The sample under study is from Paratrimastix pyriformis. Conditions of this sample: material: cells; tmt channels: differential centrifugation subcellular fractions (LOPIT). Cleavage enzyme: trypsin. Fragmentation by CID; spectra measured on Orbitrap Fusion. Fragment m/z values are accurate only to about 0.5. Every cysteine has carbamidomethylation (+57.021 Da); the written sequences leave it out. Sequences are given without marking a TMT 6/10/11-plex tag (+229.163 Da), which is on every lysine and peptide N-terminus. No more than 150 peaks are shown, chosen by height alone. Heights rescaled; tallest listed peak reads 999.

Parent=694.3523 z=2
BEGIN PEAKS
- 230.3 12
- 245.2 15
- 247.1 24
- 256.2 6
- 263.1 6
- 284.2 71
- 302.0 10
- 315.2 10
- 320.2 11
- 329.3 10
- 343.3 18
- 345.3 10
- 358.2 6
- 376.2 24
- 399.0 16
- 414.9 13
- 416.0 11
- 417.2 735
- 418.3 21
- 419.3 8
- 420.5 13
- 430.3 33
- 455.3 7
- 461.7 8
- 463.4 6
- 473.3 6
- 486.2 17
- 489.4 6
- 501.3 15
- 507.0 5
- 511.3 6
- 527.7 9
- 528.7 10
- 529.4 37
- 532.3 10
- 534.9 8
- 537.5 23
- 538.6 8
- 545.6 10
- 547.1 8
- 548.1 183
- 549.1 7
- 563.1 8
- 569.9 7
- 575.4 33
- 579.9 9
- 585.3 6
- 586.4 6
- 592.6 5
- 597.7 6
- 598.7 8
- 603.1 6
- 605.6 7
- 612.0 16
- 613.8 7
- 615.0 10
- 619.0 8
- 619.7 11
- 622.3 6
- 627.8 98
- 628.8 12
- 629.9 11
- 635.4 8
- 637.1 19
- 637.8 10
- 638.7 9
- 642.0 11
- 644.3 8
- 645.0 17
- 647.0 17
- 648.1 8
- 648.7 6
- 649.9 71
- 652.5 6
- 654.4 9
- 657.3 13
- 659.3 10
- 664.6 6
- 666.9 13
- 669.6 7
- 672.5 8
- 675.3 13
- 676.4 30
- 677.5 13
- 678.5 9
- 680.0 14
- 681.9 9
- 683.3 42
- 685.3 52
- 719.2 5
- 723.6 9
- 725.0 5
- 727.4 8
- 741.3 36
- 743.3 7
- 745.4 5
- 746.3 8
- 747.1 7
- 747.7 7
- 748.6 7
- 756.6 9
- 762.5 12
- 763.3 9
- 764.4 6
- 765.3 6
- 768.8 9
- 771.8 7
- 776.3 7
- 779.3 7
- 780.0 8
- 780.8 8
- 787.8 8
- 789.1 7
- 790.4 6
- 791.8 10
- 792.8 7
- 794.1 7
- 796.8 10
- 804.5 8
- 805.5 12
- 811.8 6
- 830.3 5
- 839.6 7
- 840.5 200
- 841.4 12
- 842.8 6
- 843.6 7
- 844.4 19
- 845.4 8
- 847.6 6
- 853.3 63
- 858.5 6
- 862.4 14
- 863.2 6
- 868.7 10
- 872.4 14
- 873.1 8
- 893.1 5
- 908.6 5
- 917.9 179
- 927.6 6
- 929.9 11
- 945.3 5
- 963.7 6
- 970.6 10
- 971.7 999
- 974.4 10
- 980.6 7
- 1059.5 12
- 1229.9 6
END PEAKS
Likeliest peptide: VPTDVVMPGED
Confidence: almost certain
Chemical formula: C57[13C]4H99N12[15N]O21S
Theoretical neutral mass: 1386.6904 Da
Mass error: -0.2 ppm
Intensity explained: 55%
Protein: Drug/Metabolite Transporter (PAPYR_8935, A0ABQ8UD29)
Location: 359-369
Protein's organism: Paratrimastix pyriformis
Specificity: one end was not made by the enzyme
Marked peaks:
417.2	y4
548.1	y5 +M
741.3	b5
840.5	b6 +V
971.7	b7 +M
685.3	prec-H2O^2+
418.3	y4 M+1
549.1	y5 M+1
841.4	b6 M+1